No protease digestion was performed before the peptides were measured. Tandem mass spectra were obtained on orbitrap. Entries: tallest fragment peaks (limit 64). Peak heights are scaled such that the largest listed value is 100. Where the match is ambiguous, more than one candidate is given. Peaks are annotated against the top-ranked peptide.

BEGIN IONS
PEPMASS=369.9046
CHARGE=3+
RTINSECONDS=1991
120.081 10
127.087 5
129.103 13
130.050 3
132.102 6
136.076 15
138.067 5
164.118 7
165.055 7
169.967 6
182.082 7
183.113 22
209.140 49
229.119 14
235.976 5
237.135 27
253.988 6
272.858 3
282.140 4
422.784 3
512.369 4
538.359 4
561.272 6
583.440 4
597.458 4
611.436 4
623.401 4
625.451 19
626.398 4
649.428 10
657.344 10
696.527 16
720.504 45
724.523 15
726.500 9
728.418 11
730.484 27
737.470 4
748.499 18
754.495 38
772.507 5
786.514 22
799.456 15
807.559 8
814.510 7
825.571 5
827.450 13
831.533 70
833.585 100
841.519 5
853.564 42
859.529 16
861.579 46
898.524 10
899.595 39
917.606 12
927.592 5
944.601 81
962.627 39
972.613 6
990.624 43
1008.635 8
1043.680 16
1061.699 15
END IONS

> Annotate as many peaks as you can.
833.585 (a(7)), 209.140 (a(2)), 861.579 (b(7)), 720.504 (a(6)), 990.624 (b(8)), 853.564 (y(7)-18), 962.627 (a(8)), 237.135 (b(2)), 730.484 (b(6)-18), 748.499 (b(6)), 229.119 (y(2)-18), 649.428 (b(5)), 972.613 (b(8)-18), 512.369 (internal VKRK), 422.784 (b(7)-17^2)

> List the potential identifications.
{"HVKRKVLEV": "almost certain, 98%"}

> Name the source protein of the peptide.
N-acetyltransferase ESCO1 (ESCO1, Q5FWF5), residues 174 to 182.

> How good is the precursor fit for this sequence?
Taking 369.9047 as the calculated m/z, the error equals -0.4 ppm.

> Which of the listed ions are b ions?
b2, b5, b6, b7 and b8.

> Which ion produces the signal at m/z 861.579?
The signal at m/z 861.579 is annotated b(7): the first 7 residues (HVKRKVL), charge 1+.